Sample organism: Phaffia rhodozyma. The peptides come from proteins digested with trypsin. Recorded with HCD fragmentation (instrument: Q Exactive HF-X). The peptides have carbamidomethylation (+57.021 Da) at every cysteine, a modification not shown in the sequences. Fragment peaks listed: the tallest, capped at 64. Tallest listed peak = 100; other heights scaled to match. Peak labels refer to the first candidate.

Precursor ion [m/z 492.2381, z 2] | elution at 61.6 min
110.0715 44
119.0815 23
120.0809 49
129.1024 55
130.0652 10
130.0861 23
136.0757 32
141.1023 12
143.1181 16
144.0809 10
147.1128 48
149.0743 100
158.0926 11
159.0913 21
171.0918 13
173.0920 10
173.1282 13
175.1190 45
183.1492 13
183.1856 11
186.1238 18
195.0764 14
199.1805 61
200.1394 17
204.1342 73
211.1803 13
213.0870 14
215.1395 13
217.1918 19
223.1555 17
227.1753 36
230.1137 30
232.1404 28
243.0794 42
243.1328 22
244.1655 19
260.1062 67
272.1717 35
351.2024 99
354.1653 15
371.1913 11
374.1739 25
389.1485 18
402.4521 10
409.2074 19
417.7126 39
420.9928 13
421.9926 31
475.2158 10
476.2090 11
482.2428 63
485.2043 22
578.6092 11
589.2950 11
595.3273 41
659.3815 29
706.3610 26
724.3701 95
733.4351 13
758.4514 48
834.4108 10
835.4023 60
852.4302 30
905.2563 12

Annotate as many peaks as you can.
- 147.11: y1 +K
- 204.13: y2 +G
- 351.20: y3 +F
- 482.24: y4 +M
- 595.33: y5 +L
- 724.37: y6 +E
- 852.43: y7 +Q
- 260.11: b2 +MQ
- 389.15: b3 +E
- 129.10: y1-H2O
- 130.09: y1-NH3
- 186.12: y2-H2O
- 706.36: y6-H2O
- 834.41: y7-H2O
- 835.40: y7-NH3
- 417.71: y7-H2O²⁺
- 243.08: b2-NH3
- 485.20: b4-NH3
- 215.14: int(EL-CO)
- 243.13: int(EL)
- 371.19: int(QEL)
- 374.17: int(ELM)
- 120.08: imm(F)

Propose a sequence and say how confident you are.
MQELMFGK, confident, 99%

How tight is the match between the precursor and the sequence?
Error in ppm: 0.0 (calculated m/z 492.2381).